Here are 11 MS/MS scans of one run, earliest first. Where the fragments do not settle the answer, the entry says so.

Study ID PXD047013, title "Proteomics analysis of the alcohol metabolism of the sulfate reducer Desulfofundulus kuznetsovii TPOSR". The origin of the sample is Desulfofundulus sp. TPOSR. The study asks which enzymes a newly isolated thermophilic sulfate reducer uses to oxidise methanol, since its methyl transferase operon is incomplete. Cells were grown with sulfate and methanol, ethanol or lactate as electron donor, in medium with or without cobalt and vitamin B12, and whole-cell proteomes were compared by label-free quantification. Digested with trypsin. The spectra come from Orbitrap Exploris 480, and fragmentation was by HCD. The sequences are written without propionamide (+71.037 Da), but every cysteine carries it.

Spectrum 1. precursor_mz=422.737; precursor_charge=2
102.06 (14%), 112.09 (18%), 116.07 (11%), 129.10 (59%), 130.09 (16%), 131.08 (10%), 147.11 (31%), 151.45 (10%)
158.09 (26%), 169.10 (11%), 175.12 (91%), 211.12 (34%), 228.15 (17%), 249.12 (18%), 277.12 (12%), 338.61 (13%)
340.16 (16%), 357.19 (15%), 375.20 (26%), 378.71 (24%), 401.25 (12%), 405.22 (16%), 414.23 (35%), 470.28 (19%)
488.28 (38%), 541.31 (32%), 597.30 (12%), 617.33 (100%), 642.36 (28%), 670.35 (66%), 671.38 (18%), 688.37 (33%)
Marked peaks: 102.06 [imm. E]; 112.09 [imm. R-NH3]; 158.09 [y1-NH3]; 175.12 [y1]; 211.12 [b2-NH3]; 228.15 [b2]; 340.16 [b3-NH3]; 357.19 [b3]; 375.20 [y3]; 378.71 [y6-NH3++]; 414.23 [precursor-NH3++]; 470.28 [b4]; 488.28 [y4]; 541.31 [b5]; 617.33 [y5]; 642.36 [a6]; 670.35 [b6]
Candidate: ARELAER - fair, 80%

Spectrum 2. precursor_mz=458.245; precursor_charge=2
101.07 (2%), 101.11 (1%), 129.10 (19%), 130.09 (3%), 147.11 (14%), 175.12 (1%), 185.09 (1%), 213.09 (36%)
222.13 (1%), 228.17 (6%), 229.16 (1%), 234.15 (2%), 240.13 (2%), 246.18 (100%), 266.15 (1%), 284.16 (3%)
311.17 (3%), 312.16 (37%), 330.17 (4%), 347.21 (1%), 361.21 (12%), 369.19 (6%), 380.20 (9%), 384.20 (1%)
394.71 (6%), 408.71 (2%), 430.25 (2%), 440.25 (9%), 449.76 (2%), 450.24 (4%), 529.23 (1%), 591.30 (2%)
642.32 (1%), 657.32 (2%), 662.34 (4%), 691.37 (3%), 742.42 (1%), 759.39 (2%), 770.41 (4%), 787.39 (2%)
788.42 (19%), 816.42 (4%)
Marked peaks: 101.11 [imm. K]; 129.10 [a2]; 130.09 [y1-NH3]; 147.11 [y1]; 234.15 [y2]; 380.20 [y7++]; 408.71 [y8++]; 591.30 [y5]; 662.34 [y6]; 759.39 [y7]; 816.42 [y8]
Candidate: VGPAEVESK - good, 95%

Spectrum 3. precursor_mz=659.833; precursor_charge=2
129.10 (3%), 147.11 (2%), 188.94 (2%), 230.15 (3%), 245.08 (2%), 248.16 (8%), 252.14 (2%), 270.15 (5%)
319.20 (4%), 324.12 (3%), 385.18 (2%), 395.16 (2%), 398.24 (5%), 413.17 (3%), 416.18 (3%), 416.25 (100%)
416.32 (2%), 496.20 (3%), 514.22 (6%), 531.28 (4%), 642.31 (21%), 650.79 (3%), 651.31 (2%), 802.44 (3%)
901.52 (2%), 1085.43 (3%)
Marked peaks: nothing assigned
Candidate: no peptide assigned

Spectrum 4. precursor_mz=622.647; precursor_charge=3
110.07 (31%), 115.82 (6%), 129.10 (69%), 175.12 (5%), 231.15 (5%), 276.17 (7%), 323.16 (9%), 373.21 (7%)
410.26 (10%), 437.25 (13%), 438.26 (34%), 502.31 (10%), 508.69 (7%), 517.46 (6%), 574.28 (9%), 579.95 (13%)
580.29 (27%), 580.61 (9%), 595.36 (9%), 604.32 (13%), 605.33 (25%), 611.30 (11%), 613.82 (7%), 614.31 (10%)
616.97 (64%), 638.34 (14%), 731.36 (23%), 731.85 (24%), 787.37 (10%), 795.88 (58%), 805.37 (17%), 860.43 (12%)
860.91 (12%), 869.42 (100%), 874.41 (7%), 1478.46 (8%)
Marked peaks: 129.10 [y1-H2O]; 276.17 [b2]; 502.31 [y4]; 579.95 [y14+++]; 580.29 [y14+++ 13C]; 616.97 [precursor-NH3+++]; 638.34 [y10++]; 731.36 [y12++]; 787.37 [b13-H2O++]; 795.88 [y13++]; 860.91 [y14-NH3++]; 869.42 [y14++]
Candidate: KFEADREEMLDRAQK - good, 90%

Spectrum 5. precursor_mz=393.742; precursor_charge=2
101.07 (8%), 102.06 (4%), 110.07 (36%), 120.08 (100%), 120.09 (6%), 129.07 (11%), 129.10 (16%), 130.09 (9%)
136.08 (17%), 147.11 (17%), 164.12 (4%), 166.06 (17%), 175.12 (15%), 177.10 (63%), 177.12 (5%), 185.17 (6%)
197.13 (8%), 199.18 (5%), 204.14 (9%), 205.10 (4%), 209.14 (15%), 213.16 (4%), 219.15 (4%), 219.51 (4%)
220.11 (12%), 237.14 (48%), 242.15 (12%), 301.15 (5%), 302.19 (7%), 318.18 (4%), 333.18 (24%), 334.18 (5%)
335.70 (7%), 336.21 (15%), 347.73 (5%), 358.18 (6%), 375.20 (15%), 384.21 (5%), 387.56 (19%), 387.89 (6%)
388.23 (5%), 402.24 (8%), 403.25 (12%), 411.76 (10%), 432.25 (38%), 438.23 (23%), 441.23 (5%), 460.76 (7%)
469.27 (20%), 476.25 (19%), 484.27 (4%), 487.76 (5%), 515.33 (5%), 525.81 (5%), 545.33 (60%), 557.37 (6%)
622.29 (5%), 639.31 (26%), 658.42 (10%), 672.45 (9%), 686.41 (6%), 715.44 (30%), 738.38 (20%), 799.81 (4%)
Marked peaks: 101.07 [a2]; 102.06 [imm. E]; 129.07 [b2]; 129.10 [y1-H2O]; 130.09 [y1-NH3]; 147.11 [y1]; 242.15 [b3]; 333.18 [y3]; 432.25 [y4]; 545.33 [y5]; 658.42 [y6]; 715.44 [y7]
Candidate: AGILVGEK - good, 90%
Apparently also in the isolation window: GFVHVYTGNGK [z=3] - 204.14 [y2]; 205.10 [b2]; 318.18 [y3]; 375.20 [y4]; 441.23 [b4]; 476.25 [y5]; 639.31 [y6]; 738.38 [y7]

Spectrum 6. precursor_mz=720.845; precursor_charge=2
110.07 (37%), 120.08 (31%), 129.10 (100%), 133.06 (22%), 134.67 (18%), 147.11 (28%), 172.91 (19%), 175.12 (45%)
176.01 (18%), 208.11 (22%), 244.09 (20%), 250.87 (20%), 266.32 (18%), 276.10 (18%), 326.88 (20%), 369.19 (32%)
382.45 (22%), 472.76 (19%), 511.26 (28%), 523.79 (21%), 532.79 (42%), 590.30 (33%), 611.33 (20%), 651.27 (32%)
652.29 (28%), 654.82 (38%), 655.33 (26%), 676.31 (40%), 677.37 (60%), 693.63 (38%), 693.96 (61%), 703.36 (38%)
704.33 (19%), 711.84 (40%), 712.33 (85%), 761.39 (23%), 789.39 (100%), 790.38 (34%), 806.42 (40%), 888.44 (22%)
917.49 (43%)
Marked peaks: nothing assigned
Candidate: not identified

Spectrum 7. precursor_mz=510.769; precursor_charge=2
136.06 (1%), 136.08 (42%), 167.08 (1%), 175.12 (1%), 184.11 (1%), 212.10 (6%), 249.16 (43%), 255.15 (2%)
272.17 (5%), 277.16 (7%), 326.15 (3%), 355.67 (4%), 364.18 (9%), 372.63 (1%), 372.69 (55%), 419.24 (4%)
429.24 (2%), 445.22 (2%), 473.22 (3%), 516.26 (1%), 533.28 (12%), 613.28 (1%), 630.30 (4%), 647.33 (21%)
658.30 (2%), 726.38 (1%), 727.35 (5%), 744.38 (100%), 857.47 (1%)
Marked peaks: 136.08 [imm. Y]; 175.12 [y1]; 249.16 [a2]; 277.16 [b2]; 364.18 [y5-NH3++]; 372.69 [y5++]; 473.22 [int CQK[Acetyl]]; 630.30 [y4-NH3]; 647.33 [y4]; 658.30 [b5-H2O]; 727.35 [y5-NH3]; 744.38 [y5]
Candidate: IYPCQK[Acetyl]R - tentative, 55%

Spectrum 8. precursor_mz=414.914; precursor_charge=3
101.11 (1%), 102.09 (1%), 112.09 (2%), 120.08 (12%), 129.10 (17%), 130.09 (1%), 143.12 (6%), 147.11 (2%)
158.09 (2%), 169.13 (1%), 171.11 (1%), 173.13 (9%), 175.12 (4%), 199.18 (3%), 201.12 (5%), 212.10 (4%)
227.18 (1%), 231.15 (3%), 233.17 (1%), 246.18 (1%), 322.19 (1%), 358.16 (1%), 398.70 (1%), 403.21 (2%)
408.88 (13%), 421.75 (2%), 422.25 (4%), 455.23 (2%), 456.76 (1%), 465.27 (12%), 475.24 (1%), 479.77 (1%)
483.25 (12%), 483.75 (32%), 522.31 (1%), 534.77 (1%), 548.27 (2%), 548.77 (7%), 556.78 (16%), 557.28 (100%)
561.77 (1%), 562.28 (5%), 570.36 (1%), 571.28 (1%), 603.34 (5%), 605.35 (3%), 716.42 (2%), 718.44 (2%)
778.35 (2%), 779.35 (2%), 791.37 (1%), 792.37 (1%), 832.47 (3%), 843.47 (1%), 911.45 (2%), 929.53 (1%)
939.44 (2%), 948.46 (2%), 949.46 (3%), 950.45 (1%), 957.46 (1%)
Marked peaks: 101.11 [imm. K]; 129.10 [y1-H2O]; 130.09 [y1-NH3]; 147.11 [y1]; 173.13 [a2]; 201.12 [b2]; 456.76 [y8-NH3++]; 465.27 [y8++]; 605.35 [y5]; 718.44 [y6]; 832.47 [y7]; 929.53 [y8]
Candidate: SLIPNIGCVKK - good, 90%

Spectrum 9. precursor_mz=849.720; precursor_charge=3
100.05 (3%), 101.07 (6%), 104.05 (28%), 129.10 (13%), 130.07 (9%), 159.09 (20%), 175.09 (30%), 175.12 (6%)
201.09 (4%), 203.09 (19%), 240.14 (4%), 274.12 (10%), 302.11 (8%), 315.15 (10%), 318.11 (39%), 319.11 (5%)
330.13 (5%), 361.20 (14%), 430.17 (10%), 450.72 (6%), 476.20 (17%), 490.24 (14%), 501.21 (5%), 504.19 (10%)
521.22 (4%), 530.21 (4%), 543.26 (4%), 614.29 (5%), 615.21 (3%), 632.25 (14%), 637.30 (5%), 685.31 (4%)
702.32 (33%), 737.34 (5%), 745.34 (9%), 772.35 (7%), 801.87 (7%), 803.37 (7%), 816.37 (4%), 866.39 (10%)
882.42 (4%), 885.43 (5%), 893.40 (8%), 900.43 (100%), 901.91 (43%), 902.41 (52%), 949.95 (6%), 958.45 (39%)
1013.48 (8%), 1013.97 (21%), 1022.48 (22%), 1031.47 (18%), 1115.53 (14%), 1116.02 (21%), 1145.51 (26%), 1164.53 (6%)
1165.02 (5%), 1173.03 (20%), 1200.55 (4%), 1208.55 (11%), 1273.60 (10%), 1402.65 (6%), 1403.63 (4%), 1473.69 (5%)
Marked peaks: 101.07 [imm. Q]; 104.05 [imm. M]; 159.09 [imm. W]; 175.09 [a2]; 175.12 [y1]; 201.09 [int AE]; 203.09 [b2]; 274.12 [int DW-CO]; 302.11 [int DW]; 315.15 [int WQ]; 318.11 [b3]; 330.13 [int AEE]; 361.20 [y2]; 430.17 [int DWQ]; 476.20 [a4]; 490.24 [y3]; 501.21 [int ADWQ]; 504.19 [b4]; 543.26 [int DWQI]; 632.25 [b5]; 637.30 [y10++]; 737.34 [y12++]; 745.34 [b6]; 801.87 [y13++]; 816.37 [b7]; 866.39 [y14++]; 893.40 [y15-NH3++]; 901.91 [y15++]; 902.41 [y15++ 13C]; 949.95 [y16-NH3++]; 958.45 [y16++]; 1013.48 [y17-H2O++]; 1013.97 [y17-NH3++]; 1022.48 [y17++]; 1115.53 [y18++]; 1116.02 [y18++ 13C]; 1164.53 [y19-NH3++]; 1173.03 [y19++]; 1208.55 [y20++]; 1273.60 [y10]; 1402.65 [y11]; 1473.69 [y12]
Candidate: MADWQIAEEAEK[Acetyl]NM[Oxidation]PTPGEWR - firm, 98%

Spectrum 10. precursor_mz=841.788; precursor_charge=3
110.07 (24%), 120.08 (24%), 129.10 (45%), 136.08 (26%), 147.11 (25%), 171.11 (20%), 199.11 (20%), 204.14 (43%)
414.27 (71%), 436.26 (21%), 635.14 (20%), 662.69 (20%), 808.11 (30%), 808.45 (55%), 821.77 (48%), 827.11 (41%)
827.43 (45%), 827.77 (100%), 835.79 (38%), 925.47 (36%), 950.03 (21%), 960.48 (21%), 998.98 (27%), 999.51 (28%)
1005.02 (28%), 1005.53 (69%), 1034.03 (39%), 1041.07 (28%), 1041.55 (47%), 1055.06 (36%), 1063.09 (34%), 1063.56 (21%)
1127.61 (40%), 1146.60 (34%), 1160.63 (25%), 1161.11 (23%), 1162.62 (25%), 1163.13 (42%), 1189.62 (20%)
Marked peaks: nothing assigned
Candidate: unknown

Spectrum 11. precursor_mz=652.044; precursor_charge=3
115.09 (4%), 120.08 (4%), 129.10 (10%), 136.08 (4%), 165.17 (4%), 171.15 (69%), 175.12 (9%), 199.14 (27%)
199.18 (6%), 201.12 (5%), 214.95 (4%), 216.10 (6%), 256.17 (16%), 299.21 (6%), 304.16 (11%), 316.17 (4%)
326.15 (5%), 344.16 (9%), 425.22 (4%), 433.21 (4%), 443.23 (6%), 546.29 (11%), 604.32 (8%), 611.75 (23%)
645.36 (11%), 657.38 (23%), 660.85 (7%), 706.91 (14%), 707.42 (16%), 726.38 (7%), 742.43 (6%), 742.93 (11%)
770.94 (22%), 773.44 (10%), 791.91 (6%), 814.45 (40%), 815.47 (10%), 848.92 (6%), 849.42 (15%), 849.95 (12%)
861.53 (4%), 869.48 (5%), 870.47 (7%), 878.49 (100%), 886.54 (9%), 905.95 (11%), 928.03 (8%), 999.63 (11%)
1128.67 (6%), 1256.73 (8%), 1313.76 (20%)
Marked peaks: nothing assigned
Candidate: unassigned